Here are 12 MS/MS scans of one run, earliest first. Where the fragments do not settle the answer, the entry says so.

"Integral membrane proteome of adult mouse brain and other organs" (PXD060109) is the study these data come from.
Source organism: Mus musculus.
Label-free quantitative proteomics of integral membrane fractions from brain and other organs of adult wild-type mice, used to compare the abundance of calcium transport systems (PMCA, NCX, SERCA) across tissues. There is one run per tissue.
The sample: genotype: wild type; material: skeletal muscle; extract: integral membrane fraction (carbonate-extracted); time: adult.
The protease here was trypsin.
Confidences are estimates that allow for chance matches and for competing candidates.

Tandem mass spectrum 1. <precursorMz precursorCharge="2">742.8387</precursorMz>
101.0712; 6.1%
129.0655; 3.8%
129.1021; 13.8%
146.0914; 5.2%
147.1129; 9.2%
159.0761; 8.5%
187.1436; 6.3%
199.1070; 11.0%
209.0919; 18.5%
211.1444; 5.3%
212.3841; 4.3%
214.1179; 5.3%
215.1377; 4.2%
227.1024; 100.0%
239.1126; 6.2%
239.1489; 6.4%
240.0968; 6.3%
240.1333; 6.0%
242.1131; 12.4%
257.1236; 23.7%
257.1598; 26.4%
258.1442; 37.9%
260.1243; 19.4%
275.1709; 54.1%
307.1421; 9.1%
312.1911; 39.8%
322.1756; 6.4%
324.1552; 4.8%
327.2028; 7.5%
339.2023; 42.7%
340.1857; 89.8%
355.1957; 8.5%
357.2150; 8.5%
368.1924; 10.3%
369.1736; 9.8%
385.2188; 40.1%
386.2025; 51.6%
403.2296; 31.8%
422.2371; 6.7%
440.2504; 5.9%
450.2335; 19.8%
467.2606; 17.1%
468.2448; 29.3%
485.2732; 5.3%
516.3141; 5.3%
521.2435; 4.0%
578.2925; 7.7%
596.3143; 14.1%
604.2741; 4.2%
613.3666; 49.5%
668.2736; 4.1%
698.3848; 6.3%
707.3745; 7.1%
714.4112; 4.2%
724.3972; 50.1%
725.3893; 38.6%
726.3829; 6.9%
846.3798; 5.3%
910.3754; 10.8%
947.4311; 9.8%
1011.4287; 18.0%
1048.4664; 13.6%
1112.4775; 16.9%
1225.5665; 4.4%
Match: TGTLTTNQM[+15.9949]S[+27.9949]VC[+57.0215]K
ID confidence: tentative, 40%
Ions assigned:
147.1129  y1
307.1421  y2
521.2435  y4
668.2736  y5
910.3754  y7
1011.4287  y8
1112.4775  y9
1225.5665  y10
159.0761  b2
260.1243  b3
129.1021  y1-H2O
846.3798  y7-CH4SO
1048.4664  y9-CH4SO
604.2741  y10-H2O²⁺
242.1131  b3-H2O
355.1957  b4-H2O
947.4311  b9-NH3
101.0712  imm(Q)

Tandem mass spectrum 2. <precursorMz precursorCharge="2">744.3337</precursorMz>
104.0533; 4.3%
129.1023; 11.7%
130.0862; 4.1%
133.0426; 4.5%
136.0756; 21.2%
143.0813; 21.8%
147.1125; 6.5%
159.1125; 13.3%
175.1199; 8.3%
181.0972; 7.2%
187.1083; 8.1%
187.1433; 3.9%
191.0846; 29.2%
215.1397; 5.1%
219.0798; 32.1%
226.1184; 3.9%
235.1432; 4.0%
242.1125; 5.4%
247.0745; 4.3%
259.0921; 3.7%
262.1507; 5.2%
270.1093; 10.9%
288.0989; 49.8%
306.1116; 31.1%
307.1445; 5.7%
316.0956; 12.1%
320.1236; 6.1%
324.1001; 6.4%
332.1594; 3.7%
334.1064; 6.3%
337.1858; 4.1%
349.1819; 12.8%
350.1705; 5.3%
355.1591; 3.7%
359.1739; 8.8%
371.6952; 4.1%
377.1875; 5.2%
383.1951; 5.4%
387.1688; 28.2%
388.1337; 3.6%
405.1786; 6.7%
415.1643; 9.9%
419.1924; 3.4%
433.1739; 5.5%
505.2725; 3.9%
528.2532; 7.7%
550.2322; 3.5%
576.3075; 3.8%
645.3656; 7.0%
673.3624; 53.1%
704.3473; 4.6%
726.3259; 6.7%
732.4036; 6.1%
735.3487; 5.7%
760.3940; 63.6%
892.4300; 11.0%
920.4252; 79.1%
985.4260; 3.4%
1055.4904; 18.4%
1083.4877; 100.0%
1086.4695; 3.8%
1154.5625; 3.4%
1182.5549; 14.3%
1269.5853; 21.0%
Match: SMSVYC[+57.0215]SPAK[+27.9949]SSR
ID confidence: fairly confident, 90%
Chemical formula: C60H98N18O22S2 | Explained intensity: 72%
Ions assigned:
175.1199  y1
262.1507  y2
349.1819  y3
505.2725  y4
576.3075  y5
673.3624  y6
337.1858  y6²⁺
760.3940  y7
920.4252  y8
1083.4877  y9
1182.5549  y10
1269.5853  y11
219.0798  b2
306.1116  b3
405.1786  b4
332.1594  y3-NH3
371.6952  y7-H2O²⁺
288.0989  b3-H2O
387.1688  b4-H2O
550.2322  b5-H2O
191.0846  a2
377.1875  a4
159.1125  SV-CO internal
187.1083  SV internal
324.1001  YC[+57.0215] internal
350.1705  SVY internal
104.0533  imm(M)
133.0426  imm(C(cam))
136.0756  imm(Y)

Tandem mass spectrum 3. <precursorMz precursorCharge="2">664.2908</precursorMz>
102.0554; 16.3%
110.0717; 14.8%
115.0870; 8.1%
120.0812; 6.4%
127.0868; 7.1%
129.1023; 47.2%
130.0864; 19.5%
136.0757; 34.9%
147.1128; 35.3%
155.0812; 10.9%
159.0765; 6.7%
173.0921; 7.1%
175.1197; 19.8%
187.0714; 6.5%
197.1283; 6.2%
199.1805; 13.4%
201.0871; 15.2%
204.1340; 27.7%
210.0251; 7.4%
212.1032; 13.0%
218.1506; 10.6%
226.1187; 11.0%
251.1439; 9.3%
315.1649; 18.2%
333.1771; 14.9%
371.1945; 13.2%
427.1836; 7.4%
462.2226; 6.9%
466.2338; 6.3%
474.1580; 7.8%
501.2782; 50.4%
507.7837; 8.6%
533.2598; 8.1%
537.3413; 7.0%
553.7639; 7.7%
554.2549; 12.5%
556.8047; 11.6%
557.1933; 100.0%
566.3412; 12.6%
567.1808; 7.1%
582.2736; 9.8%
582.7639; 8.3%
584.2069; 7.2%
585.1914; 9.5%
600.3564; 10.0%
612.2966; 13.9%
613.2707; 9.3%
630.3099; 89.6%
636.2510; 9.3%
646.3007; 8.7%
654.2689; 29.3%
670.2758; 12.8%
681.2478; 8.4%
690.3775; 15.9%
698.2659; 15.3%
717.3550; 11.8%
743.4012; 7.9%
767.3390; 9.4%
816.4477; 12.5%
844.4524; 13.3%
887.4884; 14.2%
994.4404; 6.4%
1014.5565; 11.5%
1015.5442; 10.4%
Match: YGPNELPAEEGK and an aluminium ion in place of three protons (+23.958 Da), position not fixed by the fragments
ID confidence: fairly confident, 90%
Ions assigned:
147.1128  y1
204.1340  y2
333.1771  y3
462.2226  y4
533.2598  y5
630.3099  y6
743.4012  y7
554.2549  y10²⁺
582.7639  y11²⁺
585.1914  b5
698.2659  b6
129.1023  y1-H2O
130.0864  y1-NH3
315.1649  y3-H2O
612.2966  y6-H2O
613.2707  y6-NH3
567.1808  b5-H2O
681.2478  b6-NH3
557.1933  a5
427.1836  PAEE internal
102.0554  imm(E)
136.0757  imm(Y)

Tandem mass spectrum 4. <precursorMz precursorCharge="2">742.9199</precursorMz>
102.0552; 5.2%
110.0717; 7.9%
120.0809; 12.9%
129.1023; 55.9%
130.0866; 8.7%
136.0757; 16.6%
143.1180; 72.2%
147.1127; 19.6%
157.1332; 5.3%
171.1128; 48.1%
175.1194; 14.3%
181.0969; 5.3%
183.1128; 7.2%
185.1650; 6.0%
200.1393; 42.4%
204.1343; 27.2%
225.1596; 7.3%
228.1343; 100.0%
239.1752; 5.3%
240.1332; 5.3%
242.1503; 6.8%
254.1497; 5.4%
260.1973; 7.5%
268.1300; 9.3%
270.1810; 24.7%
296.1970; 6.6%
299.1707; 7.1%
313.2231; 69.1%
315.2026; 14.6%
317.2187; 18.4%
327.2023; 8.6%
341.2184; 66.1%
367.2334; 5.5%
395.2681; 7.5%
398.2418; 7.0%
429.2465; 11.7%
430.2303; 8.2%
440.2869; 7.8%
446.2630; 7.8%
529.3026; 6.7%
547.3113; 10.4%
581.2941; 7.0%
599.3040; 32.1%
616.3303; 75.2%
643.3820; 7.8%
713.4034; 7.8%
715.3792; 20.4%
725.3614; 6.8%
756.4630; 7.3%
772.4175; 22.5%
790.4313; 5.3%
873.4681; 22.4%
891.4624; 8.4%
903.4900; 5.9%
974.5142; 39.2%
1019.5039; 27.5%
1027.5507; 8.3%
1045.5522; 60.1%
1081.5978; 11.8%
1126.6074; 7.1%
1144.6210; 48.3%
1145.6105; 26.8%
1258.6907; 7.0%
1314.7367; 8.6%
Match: unidentified

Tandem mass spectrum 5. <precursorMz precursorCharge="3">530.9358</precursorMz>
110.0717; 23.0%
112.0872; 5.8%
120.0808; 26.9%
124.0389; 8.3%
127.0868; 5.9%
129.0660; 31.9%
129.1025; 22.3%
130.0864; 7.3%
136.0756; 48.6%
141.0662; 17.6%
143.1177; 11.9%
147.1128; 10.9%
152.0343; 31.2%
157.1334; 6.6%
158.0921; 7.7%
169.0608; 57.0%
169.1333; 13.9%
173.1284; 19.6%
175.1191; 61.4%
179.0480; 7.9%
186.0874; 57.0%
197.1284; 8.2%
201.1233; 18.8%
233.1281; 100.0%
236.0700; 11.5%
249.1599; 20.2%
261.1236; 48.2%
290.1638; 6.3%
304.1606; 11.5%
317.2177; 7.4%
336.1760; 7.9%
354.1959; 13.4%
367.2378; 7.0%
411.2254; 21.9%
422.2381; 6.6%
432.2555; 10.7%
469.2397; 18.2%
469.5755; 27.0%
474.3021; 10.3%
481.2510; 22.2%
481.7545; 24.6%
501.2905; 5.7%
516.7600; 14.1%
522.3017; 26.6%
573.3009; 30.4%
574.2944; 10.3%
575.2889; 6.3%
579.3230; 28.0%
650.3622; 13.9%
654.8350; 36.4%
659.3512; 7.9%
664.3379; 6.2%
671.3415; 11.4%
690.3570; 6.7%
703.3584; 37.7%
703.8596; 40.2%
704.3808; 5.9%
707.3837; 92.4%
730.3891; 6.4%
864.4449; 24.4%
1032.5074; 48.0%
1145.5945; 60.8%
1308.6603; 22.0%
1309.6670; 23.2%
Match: GQPYID[-18.0106]EVGAFKER
ID confidence: leaning, 70%
Competing matches: GQPYIDE[-18.0106]VGAFKER [doubtful, 20%]
Ions assigned under the best match:
175.1191  y1
304.1606  y2
432.2555  y3
579.3230  y4
290.1638  y4²⁺
650.3622  y5
707.3837  y6
354.1959  y6²⁺
1032.5074  y9
516.7600  y9²⁺
1145.5945  y10
573.3009  y10²⁺
1308.6603  y11
654.8350  y11²⁺
703.3584  y12²⁺
469.2397  y12³⁺
186.0874  b2
690.3570  y6-NH3
169.0608  b2-NH3
158.0921  a2
129.0660  GA internal
233.1281  PY-CO internal
261.1236  PY internal
112.0872  imm(R-NH3)
120.0808  imm(F)
136.0756  imm(Y)
469.5755  y12³⁺+i
703.8596  y12²⁺+i
1309.6670  y11+i

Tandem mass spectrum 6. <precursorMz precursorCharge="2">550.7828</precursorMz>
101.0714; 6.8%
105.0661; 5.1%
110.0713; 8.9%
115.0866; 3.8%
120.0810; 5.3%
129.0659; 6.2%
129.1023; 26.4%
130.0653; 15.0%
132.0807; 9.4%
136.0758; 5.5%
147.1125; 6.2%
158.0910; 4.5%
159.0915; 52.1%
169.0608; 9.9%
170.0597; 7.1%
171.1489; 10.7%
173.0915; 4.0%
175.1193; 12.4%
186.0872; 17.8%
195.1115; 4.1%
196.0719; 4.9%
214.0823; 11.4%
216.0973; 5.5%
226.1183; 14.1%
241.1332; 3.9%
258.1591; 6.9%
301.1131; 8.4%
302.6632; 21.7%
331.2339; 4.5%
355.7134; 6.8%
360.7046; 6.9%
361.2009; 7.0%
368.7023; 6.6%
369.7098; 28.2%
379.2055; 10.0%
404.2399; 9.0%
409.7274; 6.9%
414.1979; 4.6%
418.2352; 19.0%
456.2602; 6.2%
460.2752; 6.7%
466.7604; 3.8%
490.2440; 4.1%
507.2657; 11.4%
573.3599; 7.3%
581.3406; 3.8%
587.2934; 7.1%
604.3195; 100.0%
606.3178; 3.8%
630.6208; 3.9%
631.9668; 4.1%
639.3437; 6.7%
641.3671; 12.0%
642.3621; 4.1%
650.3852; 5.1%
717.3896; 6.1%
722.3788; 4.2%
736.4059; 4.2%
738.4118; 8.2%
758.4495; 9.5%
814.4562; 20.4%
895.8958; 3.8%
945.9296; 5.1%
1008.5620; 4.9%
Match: [+27.9949]-NAENAIEALK
ID confidence: doubtful, 30%
Ions assigned:
147.1125  y1
331.2339  y3
460.2752  y4
573.3599  y5
214.0823  b2
129.1023  y1-H2O
196.0719  b2-H2O
186.0872  a2

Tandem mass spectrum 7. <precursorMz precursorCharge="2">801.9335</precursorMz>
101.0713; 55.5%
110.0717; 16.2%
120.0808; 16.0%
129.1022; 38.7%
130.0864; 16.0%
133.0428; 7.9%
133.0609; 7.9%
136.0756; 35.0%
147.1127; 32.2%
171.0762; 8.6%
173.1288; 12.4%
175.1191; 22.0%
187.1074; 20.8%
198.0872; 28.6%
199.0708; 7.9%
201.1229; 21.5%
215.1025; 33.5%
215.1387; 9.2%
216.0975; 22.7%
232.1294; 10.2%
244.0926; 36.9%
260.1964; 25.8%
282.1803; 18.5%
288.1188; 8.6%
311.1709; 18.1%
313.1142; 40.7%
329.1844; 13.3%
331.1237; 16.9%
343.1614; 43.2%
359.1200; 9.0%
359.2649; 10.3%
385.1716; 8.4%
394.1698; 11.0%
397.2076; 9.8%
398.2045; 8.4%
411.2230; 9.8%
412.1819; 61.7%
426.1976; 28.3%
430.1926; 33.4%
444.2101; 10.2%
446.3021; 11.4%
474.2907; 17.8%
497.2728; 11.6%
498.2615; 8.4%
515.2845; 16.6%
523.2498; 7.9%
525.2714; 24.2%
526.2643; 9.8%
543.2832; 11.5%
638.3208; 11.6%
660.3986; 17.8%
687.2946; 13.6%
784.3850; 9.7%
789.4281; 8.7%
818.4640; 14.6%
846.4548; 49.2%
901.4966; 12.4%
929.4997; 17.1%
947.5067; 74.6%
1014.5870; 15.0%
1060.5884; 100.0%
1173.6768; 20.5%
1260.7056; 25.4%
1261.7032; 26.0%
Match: VDQSILTGESVS[+27.9949]VIK
ID confidence: leaning, 75%
Competing matches: VDQSILTGES[+27.9949]VSVIK [doubtful, 15%]
Ions assigned under the best match:
147.1127  y1
260.1964  y2
359.2649  y3
474.2907  y4
660.3986  y6
789.4281  y7
846.4548  y8
947.5067  y9
1060.5884  y10
1173.6768  y11
1260.7056  y12
215.1025  b2
343.1614  b3
430.1926  b4
129.1022  y1-H2O
130.0864  y1-NH3
929.4997  y9-H2O
412.1819  b4-H2O
525.2714  b5-H2O
187.1074  a2
173.1288  SI-CO internal
198.0872  QS-H2O internal
201.1229  SI internal
215.1387  LT internal
216.0975  QS internal
244.0926  DQ internal
288.1188  TGE internal
311.1709  QSI-H2O internal
313.1142  DQS-H2O internal
329.1844  QSI internal
331.1237  DQS internal
444.2101  DQSI internal
101.0713  imm(Q)
1261.7032  y12+i

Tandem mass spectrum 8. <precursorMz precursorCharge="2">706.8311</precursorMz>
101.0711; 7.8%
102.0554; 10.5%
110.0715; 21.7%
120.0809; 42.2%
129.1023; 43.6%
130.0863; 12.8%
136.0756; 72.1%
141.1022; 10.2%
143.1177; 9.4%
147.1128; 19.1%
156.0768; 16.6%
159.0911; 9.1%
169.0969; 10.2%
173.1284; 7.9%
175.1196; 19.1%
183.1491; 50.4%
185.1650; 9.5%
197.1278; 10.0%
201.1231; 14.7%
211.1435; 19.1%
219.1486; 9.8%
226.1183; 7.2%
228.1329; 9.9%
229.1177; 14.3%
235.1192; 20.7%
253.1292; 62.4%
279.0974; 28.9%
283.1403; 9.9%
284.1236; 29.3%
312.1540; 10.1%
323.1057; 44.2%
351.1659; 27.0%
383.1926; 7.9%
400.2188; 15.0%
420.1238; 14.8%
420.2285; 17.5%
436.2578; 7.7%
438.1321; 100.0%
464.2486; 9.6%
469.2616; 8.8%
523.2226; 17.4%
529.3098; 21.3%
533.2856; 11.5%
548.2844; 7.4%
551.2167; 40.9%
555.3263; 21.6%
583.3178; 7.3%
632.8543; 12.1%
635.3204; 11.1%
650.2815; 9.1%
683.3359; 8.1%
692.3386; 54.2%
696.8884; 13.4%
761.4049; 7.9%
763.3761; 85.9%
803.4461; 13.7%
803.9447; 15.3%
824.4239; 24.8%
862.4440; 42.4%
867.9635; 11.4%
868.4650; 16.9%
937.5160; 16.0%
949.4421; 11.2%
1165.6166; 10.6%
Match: [+27.9949]-MYDLVAGSQC[+57.0215]LK
ID confidence: fairly confident, 85%
Chemical formula: C60H97N15O20S2 | Explained intensity: 45%
Ions assigned:
147.1128  y1
420.2285  y3
548.2844  y4
635.3204  y5
692.3386  y6
763.3761  y7
862.4440  y8
323.1057  b2
438.1321  b3
551.2167  b4
650.2815  b5
129.1023  y1-H2O
130.0863  y1-NH3
420.1238  b3-H2O
523.2226  a4
228.1329  VAG internal
101.0711  imm(Q)
136.0756  imm(Y)

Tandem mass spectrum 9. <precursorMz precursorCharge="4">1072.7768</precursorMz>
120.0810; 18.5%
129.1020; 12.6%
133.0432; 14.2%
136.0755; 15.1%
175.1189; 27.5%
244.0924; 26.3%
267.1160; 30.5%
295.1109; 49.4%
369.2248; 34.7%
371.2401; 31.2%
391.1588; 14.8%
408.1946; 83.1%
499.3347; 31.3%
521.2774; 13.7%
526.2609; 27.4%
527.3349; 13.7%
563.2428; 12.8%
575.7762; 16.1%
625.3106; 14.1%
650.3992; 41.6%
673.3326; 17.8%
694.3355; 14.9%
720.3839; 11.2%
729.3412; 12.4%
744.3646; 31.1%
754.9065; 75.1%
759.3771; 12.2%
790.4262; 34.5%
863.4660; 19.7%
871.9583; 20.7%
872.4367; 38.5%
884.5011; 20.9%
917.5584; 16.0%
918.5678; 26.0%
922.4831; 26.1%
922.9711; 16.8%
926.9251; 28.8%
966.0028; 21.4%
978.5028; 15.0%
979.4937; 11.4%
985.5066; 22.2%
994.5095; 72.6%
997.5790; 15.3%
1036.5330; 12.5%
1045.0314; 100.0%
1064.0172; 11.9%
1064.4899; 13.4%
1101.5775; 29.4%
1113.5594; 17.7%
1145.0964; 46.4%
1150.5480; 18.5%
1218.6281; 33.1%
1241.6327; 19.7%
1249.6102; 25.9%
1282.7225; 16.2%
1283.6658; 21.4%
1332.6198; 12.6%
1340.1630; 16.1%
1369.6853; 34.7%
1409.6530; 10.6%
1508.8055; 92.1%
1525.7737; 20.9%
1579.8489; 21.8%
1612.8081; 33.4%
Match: M[+15.9949]FIIDKVDGDVC[+57.0215]SLNEFSITGSTYAPEGEVLK[+27.9949]NDKPVR
ID confidence: tentative, 55%
Competing matches: M[+15.9949]FIIDKVDGDVC[+57.0215]SLNEFSITGSTYAPEGEVLKNDK[+27.9949]PVR [doubtful, 35%]
Ions assigned under the best match:
175.1189  y1
371.2401  y3
499.3347  y4
884.5011  y7
997.5790  y8
1282.7225  y11
1508.8055  y13
754.9065  y13²⁺
1579.8489  y14
790.4262  y14²⁺
871.9583  y15²⁺
922.4831  y16²⁺
966.0028  y17²⁺
994.5095  y18²⁺
1045.0314  y19²⁺
1101.5775  y20²⁺
1145.0964  y21²⁺
1218.6281  y22²⁺
1340.1630  y24²⁺
295.1109  b2
408.1946  b3
521.2774  b4
863.4660  b7
978.5028  b8
1150.5480  b10
575.7762  b10²⁺
1249.6102  b11
625.3106  b11²⁺
1409.6530  b12
926.9251  b16²⁺
985.5066  y18-H2O²⁺
267.1160  a2
244.0924  NE internal
391.1588  NEF internal
120.0810  imm(F)
133.0432  imm(C(cam))
136.0755  imm(Y)

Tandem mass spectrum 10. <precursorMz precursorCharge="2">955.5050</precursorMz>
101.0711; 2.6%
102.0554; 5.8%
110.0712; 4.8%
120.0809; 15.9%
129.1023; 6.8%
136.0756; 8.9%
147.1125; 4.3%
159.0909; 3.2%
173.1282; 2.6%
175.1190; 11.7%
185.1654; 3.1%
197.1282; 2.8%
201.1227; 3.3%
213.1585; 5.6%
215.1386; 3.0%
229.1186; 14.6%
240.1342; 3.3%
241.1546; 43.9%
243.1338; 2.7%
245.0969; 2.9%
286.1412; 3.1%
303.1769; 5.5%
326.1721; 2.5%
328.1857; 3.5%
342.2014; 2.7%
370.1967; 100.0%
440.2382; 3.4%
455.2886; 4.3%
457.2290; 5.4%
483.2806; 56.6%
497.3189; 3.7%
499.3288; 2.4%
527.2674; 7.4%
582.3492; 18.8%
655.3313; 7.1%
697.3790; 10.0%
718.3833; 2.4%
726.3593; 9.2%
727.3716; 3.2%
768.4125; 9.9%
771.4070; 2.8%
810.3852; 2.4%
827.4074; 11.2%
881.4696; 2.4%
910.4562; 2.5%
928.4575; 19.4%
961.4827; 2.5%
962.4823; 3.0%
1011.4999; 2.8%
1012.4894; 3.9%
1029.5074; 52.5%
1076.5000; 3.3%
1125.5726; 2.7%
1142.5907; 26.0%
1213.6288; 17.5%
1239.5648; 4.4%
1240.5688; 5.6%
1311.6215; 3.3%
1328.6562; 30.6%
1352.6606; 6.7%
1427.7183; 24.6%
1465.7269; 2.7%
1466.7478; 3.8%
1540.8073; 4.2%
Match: [+27.9949]-IVEIVDAITTTAQSHQR
ID confidence: fairly confident, 90%
Chemical formula: C81H136N24O29 | Explained intensity: 84%
Ions assigned:
175.1190  y1
303.1769  y2
440.2382  y3
527.2674  y4
655.3313  y5
726.3593  y6
827.4074  y7
928.4575  y8
1029.5074  y9
1142.5907  y10
1213.6288  y11
1328.6562  y12
1427.7183  y13
1540.8073  y14
241.1546  b2
370.1967  b3
483.2806  b4
582.3492  b5
697.3790  b6
768.4125  b7
810.3852  y7-NH3
910.4562  y8-H2O
1011.4999  y9-H2O
1012.4894  y9-NH3
1125.5726  y10-NH3
1311.6215  y12-NH3
213.1585  a2
342.2014  a3
455.2886  a4
197.1282  IT-H2O internal
201.1227  VE-CO internal
215.1386  IT internal
229.1186  VE internal
243.1338  EI internal
286.1412  VDA internal
328.1857  IVD internal
457.2290  EIVD internal
101.0711  imm(Q)
102.0554  imm(E)
110.0712  imm(H)

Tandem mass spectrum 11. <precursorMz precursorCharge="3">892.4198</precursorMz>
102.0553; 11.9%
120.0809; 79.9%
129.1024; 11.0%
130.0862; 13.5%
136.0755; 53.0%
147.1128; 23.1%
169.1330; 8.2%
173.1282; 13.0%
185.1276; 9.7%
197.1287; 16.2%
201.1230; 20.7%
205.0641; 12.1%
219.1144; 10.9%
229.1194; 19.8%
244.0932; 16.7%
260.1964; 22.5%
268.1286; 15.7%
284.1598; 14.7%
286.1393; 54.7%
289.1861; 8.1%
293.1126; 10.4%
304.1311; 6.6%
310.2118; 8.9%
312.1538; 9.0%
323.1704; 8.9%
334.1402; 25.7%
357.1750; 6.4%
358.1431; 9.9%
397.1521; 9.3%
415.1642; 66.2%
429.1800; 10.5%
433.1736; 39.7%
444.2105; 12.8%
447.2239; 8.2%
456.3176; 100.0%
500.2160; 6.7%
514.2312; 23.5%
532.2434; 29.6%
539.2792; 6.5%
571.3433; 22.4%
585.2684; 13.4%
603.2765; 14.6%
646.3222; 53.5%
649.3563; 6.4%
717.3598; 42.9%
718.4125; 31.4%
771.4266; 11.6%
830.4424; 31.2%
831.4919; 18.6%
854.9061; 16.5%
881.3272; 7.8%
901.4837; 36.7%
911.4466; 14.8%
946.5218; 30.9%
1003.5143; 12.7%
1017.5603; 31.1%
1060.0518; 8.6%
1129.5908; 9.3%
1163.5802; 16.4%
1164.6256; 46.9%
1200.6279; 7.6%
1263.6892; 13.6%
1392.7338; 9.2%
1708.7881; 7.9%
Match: [+27.9949]-TVGM[+15.9949]VAGDEESYEVFADLFDPVIK
ID confidence: leaning, 80%
Competing matches: T[+27.9949]VGM[+15.9949]VAGDEESYEVFADLFDPVIK [doubtful, 5%]
Ions assigned under the best match:
147.1128  y1
260.1964  y2
456.3176  y4
571.3433  y5
718.4125  y6
831.4919  y7
946.5218  y8
1017.5603  y9
1164.6256  y10
1263.6892  y11
1392.7338  y12
229.1194  b2
286.1393  b3
433.1736  b4
532.2434  b5
603.2765  b6
129.1024  y1-H2O
130.0862  y1-NH3
268.1286  b3-H2O
415.1642  b4-H2O
514.2312  b5-H2O
539.2792  b6-CH4SO
585.2684  b6-H2O
102.0553  a1
201.1230  a2
169.1330  PV-CO internal
197.1287  PV internal
205.0641  GM[+15.9949] internal
219.1144  FA internal
244.0932  AGD internal
293.1126  YE internal
304.1311  VGM[+15.9949] internal
310.2118  PVI internal
312.1538  DPV internal
334.1402  FAD internal
447.2239  EVFA internal
120.0809  imm(F)
136.0755  imm(Y)

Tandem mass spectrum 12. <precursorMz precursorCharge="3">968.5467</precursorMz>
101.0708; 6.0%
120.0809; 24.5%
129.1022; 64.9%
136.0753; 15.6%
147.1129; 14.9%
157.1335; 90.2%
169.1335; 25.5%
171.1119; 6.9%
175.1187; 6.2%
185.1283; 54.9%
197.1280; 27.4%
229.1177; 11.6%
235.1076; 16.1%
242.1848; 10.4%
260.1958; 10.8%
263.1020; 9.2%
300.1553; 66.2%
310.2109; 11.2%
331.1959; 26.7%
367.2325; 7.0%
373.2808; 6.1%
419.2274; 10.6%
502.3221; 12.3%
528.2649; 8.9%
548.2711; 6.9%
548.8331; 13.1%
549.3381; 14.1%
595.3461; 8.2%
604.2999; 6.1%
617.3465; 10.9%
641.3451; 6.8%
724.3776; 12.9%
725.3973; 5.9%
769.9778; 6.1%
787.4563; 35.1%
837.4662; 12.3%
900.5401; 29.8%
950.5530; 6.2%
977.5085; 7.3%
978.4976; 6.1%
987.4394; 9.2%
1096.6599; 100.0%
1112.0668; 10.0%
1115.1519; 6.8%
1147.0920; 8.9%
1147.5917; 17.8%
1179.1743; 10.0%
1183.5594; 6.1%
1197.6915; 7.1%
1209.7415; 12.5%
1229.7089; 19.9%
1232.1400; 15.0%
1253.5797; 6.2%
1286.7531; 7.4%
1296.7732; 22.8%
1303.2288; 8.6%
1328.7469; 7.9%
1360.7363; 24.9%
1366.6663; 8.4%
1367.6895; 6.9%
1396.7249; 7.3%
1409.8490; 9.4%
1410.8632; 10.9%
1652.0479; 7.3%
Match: ALDFTQW[+31.9898]LM[+15.9949]VLKISLPVIGLDELLK
ID confidence: fairly confident, 85%
Chemical formula: C136H223N29O38S | Explained intensity: 71%
Ions assigned:
147.1129  y1
260.1958  y2
373.2808  y3
502.3221  y4
617.3465  y5
787.4563  y7
900.5401  y8
1096.6599  y10
548.8331  y10²⁺
1209.7415  y11
1296.7732  y12
1409.8490  y13
185.1283  b2
300.1553  b3
548.2711  b5
1253.5797  b10
1366.6663  b11
129.1022  y1-H2O
242.1848  y2-H2O
157.1335  a2
169.1335  PV-CO internal
171.1119  IG internal
197.1280  PV internal
229.1177  LD internal
235.1076  DF-CO internal
263.1020  DF internal
310.2109  LPV internal
367.2325  PVIG internal
595.3461  PVIGLD internal
101.0708  imm(Q)
120.0809  imm(F)
549.3381  y10²⁺+i
1410.8632  y13+i